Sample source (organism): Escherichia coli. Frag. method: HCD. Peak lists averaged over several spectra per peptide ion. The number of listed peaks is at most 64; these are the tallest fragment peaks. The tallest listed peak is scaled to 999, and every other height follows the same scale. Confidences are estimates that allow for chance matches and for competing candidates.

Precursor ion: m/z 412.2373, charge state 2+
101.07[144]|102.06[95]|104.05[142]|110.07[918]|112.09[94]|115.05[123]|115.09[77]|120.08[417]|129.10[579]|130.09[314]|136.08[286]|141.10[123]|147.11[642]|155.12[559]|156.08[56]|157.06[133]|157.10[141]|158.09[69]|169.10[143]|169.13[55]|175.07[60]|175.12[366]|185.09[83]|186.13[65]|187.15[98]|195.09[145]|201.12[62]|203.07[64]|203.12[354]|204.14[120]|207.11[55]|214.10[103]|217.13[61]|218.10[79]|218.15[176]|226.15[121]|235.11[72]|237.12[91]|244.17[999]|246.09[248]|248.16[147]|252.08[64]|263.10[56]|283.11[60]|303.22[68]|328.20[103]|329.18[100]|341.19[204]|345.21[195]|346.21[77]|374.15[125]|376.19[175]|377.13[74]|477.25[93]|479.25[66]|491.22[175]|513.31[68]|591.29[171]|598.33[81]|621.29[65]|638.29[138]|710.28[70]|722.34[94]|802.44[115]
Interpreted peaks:
m/z 147.11: y(1)
m/z 248.16: y(2)
m/z 345.21: y(3)
m/z 513.31: y(5)
m/z 169.10: b(2)
m/z 129.10: y(1)-H2O
m/z 130.09: y(1)-NH3
m/z 141.10: a(2)
Shortlist:
1. PAAAPAPTK - 99%
Theoretical neutral mass: 822.4600 Da